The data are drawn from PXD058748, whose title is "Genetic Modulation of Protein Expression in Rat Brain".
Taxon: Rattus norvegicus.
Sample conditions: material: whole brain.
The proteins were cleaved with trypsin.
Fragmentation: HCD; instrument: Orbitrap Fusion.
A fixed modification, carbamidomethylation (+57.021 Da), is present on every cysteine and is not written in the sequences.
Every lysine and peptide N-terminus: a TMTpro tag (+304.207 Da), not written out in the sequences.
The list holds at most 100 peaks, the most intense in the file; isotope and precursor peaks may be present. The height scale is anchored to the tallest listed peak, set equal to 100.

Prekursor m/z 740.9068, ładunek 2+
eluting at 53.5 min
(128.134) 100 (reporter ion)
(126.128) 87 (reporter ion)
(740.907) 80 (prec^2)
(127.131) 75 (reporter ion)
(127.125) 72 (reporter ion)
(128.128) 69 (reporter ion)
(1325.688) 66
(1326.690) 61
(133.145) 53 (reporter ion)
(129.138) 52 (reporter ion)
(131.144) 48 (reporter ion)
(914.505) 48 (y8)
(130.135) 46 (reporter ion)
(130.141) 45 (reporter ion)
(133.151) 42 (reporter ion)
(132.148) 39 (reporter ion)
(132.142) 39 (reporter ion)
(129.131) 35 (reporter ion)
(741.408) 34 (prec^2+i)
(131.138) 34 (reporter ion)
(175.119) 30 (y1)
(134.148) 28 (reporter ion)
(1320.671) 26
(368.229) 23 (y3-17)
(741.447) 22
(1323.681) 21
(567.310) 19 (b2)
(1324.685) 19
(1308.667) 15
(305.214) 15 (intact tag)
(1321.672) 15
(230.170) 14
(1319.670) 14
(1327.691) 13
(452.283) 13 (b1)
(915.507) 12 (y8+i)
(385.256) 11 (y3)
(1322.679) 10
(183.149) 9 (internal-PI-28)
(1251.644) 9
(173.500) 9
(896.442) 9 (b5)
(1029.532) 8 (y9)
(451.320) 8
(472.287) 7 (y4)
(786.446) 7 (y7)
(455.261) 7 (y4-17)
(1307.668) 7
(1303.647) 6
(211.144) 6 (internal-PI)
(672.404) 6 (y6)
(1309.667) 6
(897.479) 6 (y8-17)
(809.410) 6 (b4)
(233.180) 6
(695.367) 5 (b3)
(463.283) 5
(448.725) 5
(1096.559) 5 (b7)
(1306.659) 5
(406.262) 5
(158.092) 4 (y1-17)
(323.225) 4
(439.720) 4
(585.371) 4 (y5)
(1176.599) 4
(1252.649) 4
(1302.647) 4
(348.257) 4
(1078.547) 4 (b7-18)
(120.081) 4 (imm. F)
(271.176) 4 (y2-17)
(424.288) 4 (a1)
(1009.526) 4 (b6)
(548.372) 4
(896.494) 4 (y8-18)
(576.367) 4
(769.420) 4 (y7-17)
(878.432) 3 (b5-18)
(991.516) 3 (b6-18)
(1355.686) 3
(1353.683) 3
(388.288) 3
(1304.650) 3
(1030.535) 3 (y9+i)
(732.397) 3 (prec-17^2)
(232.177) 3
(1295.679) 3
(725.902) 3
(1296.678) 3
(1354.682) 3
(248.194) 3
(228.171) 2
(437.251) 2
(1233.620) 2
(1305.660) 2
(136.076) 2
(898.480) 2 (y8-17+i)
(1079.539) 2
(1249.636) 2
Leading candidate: FDQNSLSPIR [almost certain]
PTMs: only the fixed ones; Elemental formula: C59[13C]7H106N16[15N]2O20; Monoisotopic mass: 1479.8006 Da; Error: -1.1 ppm; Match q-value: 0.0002; Taxon: Rattus norvegicus; Order not shown by the fragments: P8-I9